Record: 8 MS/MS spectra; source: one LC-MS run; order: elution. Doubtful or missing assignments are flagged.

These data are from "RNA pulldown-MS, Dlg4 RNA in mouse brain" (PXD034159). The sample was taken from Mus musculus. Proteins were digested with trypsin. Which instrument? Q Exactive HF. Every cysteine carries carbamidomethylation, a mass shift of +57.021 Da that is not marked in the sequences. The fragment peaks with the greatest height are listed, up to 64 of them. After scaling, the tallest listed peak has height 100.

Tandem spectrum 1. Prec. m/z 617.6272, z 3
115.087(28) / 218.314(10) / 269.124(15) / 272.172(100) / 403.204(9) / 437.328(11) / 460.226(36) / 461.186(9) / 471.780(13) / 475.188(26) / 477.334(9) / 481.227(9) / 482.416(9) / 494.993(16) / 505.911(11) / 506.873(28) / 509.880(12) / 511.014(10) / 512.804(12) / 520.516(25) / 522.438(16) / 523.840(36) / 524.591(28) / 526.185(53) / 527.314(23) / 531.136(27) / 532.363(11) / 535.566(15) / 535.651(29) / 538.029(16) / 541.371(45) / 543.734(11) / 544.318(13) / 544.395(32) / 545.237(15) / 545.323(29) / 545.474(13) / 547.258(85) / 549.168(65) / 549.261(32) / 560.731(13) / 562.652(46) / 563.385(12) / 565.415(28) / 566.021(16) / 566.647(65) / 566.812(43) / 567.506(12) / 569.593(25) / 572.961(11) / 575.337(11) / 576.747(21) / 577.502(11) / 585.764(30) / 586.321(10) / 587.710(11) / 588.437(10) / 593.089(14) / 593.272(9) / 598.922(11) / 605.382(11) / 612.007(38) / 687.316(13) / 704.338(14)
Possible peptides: unassigned

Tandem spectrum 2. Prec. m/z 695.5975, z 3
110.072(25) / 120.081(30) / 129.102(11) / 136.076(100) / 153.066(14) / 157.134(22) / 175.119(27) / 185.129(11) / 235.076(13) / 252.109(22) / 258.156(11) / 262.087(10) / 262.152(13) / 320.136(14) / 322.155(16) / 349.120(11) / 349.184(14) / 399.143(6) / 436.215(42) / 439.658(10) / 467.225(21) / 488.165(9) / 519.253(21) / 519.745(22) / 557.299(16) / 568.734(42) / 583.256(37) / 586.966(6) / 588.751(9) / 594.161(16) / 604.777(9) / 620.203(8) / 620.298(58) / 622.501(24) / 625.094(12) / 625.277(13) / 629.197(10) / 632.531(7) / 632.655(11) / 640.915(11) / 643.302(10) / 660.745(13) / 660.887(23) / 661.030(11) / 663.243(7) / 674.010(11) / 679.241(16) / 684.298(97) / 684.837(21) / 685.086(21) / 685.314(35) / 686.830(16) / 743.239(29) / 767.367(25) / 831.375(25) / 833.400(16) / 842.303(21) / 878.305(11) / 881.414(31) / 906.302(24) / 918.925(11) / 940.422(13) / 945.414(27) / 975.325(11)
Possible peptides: unknown

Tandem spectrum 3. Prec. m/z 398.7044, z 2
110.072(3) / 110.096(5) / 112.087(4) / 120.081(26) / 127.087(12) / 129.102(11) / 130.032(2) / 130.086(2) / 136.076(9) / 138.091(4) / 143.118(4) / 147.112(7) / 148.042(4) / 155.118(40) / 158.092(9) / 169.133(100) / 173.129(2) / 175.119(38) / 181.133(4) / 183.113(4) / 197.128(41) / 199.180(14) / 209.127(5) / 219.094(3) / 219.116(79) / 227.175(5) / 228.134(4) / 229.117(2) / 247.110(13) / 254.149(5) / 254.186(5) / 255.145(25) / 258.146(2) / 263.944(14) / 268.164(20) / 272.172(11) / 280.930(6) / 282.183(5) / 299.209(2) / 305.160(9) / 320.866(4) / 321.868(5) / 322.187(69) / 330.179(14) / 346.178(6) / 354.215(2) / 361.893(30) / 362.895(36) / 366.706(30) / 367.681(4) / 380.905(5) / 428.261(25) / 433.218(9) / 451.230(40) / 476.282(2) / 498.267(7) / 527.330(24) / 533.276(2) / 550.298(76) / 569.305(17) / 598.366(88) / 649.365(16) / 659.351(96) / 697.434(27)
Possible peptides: unidentified

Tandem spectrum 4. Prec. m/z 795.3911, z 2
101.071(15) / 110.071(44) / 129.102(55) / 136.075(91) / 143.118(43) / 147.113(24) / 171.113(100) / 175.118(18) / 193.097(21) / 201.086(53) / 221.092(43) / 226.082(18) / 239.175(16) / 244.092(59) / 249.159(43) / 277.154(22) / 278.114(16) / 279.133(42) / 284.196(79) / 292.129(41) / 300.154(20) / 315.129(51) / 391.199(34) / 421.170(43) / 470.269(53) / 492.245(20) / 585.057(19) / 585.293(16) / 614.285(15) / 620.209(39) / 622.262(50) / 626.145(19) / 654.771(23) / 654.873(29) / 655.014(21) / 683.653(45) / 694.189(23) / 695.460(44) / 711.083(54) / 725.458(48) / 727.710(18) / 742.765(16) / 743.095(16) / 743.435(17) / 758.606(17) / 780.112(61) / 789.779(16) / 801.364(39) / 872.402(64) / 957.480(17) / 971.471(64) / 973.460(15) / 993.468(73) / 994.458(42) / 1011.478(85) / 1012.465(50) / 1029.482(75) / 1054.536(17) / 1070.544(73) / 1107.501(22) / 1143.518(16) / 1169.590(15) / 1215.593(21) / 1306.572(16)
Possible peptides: unassigned

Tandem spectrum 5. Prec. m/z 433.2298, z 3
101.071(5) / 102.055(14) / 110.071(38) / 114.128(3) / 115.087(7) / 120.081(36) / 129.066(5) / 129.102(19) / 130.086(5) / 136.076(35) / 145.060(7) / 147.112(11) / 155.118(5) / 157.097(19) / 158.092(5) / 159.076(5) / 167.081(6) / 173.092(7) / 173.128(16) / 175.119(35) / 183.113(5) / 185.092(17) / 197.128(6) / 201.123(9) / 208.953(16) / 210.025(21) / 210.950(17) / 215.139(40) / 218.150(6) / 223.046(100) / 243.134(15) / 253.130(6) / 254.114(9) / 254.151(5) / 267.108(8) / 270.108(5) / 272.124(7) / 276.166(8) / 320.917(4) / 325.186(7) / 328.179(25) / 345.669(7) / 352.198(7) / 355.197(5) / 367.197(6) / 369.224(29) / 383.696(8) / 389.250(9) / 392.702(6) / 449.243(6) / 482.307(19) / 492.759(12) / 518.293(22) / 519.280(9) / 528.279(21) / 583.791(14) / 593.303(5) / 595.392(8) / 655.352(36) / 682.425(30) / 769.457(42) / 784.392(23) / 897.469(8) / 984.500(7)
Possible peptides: no peptide assigned

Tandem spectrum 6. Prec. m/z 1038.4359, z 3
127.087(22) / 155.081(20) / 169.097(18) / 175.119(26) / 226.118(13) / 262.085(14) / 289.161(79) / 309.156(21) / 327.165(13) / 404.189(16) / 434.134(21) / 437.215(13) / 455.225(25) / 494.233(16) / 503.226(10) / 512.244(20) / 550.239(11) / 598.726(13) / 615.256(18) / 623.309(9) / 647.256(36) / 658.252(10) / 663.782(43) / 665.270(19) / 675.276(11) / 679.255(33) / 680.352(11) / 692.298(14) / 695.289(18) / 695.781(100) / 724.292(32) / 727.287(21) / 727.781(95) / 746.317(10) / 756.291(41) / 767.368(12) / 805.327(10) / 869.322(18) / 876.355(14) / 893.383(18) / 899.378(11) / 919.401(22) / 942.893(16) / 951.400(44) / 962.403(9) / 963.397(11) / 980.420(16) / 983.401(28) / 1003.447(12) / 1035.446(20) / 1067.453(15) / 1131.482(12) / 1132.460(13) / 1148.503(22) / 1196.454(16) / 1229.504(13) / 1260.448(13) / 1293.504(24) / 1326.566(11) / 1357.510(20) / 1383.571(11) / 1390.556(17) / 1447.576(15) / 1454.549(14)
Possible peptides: no confident match

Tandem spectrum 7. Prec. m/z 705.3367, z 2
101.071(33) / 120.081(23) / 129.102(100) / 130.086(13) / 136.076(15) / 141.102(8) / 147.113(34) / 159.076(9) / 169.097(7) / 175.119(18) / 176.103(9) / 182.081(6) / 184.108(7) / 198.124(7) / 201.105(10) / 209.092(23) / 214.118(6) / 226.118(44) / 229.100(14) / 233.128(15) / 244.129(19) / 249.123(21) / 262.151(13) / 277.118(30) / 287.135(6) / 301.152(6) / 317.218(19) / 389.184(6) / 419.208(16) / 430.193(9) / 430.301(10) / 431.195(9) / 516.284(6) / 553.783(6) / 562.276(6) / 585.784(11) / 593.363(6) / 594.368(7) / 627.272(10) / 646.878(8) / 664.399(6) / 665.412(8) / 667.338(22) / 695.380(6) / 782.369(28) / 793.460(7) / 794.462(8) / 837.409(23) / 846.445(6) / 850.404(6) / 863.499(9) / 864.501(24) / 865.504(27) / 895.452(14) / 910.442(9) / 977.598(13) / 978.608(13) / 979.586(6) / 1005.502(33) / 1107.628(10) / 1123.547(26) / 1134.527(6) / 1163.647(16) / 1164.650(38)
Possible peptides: none found

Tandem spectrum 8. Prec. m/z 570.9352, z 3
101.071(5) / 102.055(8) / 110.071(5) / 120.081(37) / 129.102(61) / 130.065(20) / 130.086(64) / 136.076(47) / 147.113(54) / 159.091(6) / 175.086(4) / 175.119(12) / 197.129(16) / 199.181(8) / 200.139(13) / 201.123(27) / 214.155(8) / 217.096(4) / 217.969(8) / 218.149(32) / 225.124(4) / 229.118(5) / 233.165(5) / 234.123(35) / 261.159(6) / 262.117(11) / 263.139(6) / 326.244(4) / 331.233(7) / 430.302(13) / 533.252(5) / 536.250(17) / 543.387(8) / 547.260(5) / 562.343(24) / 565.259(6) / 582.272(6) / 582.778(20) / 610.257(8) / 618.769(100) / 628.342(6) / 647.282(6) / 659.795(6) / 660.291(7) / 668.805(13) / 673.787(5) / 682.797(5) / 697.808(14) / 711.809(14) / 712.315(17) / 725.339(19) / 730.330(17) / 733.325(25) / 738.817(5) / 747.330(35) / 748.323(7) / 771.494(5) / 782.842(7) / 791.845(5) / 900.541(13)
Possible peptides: not identified